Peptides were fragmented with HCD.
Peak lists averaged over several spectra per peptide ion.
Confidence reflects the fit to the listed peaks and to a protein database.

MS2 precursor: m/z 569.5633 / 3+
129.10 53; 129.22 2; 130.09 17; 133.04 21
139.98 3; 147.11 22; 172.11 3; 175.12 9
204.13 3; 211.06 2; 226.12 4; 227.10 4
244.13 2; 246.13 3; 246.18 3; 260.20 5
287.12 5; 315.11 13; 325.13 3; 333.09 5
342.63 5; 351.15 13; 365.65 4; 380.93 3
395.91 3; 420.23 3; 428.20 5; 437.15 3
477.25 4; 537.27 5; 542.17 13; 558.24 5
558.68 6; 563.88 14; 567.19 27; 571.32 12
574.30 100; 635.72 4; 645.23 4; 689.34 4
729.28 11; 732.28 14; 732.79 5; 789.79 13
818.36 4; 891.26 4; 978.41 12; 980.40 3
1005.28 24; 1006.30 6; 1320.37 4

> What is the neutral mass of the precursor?
From (m/z − 1.00728) × 3 we get 1705.668 Da.

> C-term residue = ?
Lysine, i.e. K.

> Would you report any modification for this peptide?
Yes, this peptide carries carbamidomethylation on C4, carbamidomethylation on C7 and carbamidomethylation on C12.

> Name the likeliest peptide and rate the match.
KDGC(cam)MHC(cam)EDPGC(cam)LK (0.99)

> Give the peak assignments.
y1-H2O 129.10, y1-NH3 130.09, imm C(cam) 133.04, y1 147.11, b2-H2O 226.12, b2-NH3 227.10, b2 244.13, y2 260.20, int. PGC(cam) 315.11, int. DGC(cam) 333.09, y3 420.23, int. PGC(cam)L 428.20, y4 477.25, int. HC(cam)ED 542.17, y9²⁺ 558.24, b9-NH3²⁺ 558.68, parent-NH3³⁺ 563.88, b9²⁺ 567.19, y5 574.30, b11-NH3²⁺ 635.72, y6 689.34, b6 729.28, y12²⁺ 732.28, y12²⁺ isotope 732.79, y13²⁺ 789.79, y7 818.36, y8 978.41

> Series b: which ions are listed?
b2, b6 and b9.

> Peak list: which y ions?
y1, y2, y3, y4, y5, y6, y7, y8, y9, y12 and y13.

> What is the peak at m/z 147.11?
The m/z 147.11 peak is y1, meaning the last residue (K), charge 1+.